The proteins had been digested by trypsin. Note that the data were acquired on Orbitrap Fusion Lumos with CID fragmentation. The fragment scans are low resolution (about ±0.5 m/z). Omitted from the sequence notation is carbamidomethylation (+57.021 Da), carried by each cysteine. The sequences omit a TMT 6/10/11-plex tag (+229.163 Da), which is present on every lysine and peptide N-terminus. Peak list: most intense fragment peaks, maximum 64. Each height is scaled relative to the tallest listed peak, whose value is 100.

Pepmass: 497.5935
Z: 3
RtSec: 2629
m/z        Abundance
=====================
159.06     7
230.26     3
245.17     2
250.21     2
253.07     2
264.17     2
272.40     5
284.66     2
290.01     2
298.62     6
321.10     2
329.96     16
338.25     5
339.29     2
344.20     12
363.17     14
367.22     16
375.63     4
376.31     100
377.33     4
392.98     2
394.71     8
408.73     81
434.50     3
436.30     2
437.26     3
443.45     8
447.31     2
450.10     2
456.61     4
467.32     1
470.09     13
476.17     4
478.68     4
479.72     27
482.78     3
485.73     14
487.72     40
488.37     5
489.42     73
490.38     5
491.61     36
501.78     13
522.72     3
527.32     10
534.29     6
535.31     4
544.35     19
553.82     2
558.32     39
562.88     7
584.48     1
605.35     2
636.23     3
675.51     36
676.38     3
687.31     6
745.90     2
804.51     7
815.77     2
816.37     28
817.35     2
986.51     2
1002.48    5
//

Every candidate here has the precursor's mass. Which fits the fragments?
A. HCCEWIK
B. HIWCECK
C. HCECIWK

Answer: A

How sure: 99%
Fragment annotation: y1 (376.31), b4++ (408.73), y2 (489.42), b6++ (558.32), y3 (675.51), parent-H2O+++ (491.61), b4 (816.37), b1 (367.22), b5++ (501.78), b3++ (344.20), b2 (527.32), y6++ (562.88), y4 (804.51), imm W (159.06), b3 (687.31), b5 (1002.48), y3++ (338.25), y2 isotope (490.38), y1 isotope (377.33), y3 isotope (676.38), y5++ (482.78), b4 isotope (817.35), y2++ (245.17), b2++ (264.17)